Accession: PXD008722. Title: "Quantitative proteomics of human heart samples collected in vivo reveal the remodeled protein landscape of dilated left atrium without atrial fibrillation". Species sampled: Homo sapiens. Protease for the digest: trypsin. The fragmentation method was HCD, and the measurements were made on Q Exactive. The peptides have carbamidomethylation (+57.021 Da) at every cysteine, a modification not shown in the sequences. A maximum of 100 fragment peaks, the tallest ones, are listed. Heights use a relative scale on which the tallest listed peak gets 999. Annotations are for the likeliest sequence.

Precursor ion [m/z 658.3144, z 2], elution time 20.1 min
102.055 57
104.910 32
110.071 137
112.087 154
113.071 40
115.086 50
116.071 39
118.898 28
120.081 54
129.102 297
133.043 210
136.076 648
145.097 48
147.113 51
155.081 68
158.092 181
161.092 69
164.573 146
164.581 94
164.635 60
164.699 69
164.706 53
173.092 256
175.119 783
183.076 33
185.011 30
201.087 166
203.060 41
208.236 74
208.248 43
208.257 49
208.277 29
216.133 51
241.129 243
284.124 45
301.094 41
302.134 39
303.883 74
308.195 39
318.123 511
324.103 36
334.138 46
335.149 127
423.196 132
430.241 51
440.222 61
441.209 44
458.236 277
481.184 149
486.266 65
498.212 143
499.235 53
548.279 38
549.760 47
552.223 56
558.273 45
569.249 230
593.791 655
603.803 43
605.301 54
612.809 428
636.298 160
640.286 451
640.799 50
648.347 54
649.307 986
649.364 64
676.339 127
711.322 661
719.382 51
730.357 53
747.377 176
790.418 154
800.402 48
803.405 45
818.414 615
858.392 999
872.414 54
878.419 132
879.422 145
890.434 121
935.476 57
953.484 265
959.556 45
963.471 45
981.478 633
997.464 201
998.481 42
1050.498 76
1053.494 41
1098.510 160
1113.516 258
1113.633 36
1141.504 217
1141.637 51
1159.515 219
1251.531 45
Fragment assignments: {"175.119": "y1", "335.149": "y2", "498.212": "y3", "569.249": "y4", "640.286": "y5", "711.322": "y6", "858.392": "y7", "558.273": "y9++", "593.791": "y10++", "201.087": "b2", "302.134": "b3", "458.236": "b4", "605.301": "b5", "676.339": "b6", "747.377": "b7", "818.414": "b8", "981.478": "b9", "1141.504": "b10", "158.092": "y1-NH3", "318.123": "y2-NH3", "481.184": "y3-NH3", "552.223": "y4-NH3", "997.464": "y8-NH3", "499.235": "y8-NH3++", "1098.510": "y9-NH3", "549.760": "y9-NH3++", "183.076": "b2-H2O", "284.124": "b3-H2O", "440.222": "b4-H2O", "441.209": "b4-NH3", "730.357": "b7-NH3", "800.402": "b8-H2O", "963.471": "b9-H2O", "102.055": "a1", "173.092": "a2", "430.241": "a4", "648.347": "a6", "719.382": "a7", "790.418": "a8", "953.484": "a9", "1113.516": "a10", "649.307": "p-H2O++", "324.103": "int YC", "112.087": "Imm-R-NH3", "120.081": "Imm-F", "133.043": "Imm-C(cam)", "136.076": "Imm-Y"}
Potential peptides: {"EATRFAAAYCR": "99%"}
Modifications: only the fixed ones
Chemical formula: C56H86N18O17S
Theoretical neutral mass: 1314.6139 Da
Explained intensity: 73%
Bond coverage: 10 of 10
Precursor neutral mass: 1314.614 Da
Order not shown by the fragments: none